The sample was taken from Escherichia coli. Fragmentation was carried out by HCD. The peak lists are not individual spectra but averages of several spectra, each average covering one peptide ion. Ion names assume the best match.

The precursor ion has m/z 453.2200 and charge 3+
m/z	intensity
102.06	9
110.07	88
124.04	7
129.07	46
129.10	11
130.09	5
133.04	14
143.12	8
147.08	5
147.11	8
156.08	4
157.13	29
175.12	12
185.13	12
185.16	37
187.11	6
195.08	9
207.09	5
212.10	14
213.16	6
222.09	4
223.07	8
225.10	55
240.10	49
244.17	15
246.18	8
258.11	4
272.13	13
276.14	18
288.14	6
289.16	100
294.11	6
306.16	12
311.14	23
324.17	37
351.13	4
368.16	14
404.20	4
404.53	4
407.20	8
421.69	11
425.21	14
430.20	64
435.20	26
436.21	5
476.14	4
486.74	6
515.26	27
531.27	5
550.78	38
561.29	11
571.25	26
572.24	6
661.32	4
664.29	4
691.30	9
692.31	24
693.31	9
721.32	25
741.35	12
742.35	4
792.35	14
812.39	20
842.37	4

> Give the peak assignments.
- y1, 175.12
- y2, 289.16
- y5 2+, 324.17
- y7 2+, 430.20
- y8 2+, 486.74
- y9 2+, 515.26
- y10 2+, 550.78
- b2, 258.11
- y2-NH3, 272.13
- y7-NH3, 842.37
- y7-NH3 2+, 421.69
- b2-H2O, 240.10
- b3-H2O, 311.14
- b4-H2O, 368.16
- b8-H2O 2+, 425.21
- a1, 102.06
- internal-PDRSD, 571.25
- internal-PDRSD M+1, 572.24

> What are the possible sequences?
EQAGIPDRSDNR
ID confidence: 0.99

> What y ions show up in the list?
y1, y2, y5, y7, y8, y9 and y10.

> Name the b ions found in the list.
b2.

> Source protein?
Chaperone protein HscA (hscA, P0A6Z1), residues 251 to 262.

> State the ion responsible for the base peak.
m/z 289.16 = y2; the last 2 residues (NR), charge 1+.